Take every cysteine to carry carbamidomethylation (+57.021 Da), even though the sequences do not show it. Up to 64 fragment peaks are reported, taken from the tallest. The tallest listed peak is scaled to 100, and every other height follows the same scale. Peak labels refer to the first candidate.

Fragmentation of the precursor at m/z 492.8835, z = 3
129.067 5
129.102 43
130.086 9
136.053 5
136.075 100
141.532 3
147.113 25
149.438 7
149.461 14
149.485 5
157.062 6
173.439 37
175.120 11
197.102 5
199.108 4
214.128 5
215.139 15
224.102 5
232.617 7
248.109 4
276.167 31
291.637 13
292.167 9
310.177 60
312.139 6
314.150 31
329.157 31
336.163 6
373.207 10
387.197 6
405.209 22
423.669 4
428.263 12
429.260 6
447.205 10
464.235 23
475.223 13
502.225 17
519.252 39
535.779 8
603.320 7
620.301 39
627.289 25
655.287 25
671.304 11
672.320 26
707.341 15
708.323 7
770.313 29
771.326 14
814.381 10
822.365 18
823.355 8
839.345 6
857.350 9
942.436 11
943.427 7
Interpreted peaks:
- 136.075: immonium Y
- 519.252: y4
- 620.301: y5
- 329.157: b3
- 276.167: y2
- 770.313: b6
- 655.287: b5
- 627.289: a5
- 405.209: y3
- 822.365: y7
- 502.225: y4-NH3
- 707.341: y6
- 175.120: y1
- 857.350: b7
- 387.197: y3-H2O
- 839.345: b7-H2O
- 214.128: b2
- 197.102: b2-NH3
Putative peptide: GRDYYN(+0.98)STNETR (99%)
Precursor error: +0.7 ppm
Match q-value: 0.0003
Source protein: Uncharacterized protein (HMPREF0397_1798, D5RF13)
Protein positions: 87-98
Taxon: Fusobacterium nucleatum
Observed mass: 1475.629 Da
Residues whose order the peaks leave open: G1-R2

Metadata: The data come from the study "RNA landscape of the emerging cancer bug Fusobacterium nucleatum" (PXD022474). The sample was taken from Fusobacterium nucleatum subsp. nucleatum ATCC 23726. Sample conditions: strain: ATCC 23726. The protease used was trypsin. Recorded with HCD fragmentation (instrument: Orbitrap Fusion).